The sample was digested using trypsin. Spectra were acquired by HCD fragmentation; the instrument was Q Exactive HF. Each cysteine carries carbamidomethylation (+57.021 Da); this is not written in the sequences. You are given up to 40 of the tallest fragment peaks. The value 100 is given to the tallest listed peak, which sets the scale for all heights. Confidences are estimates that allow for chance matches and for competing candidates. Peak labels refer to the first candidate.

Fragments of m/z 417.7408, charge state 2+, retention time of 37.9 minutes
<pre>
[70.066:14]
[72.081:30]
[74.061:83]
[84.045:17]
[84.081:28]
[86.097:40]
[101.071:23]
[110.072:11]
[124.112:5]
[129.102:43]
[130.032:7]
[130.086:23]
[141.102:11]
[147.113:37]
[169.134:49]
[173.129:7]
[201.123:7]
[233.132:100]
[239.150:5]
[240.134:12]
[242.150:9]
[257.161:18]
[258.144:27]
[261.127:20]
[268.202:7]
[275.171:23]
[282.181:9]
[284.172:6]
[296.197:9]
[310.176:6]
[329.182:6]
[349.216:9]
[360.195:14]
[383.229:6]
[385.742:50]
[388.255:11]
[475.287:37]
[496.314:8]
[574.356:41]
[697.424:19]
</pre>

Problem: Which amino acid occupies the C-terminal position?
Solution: K, lysine.

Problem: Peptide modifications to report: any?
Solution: Yes. The peptide carries the following: oxidation on M1.

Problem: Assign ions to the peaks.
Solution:
a2+	233.132
precursor-CH4SO++	385.742
y1-H2O+	129.102
y5+	574.356
imm. L/I	86.097
y4+	475.287
y1+	147.113
imm. V	72.081
imm. K-NH3	84.081
y2-NH3+	258.144
y1-NH3+	130.086
y2+	275.171
imm. Q	101.071
b2+	261.127
y2-H2O+	257.161
imm. Q-NH3	84.045
b3+	360.195
y3+	388.255
int. IQ	242.150
b3-CH4SO+	296.197
b5-CH4SO+	496.314
int. SI-CO	173.129
int. SI	201.123
int. SIQ	329.182
b4-CH4SO+	383.229

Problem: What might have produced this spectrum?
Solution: M[Oxidation]IVSIQK [0.99]

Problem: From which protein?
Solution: Peptidase, M16 family (PBR_0432, D8DUF2), residues 265 to 271.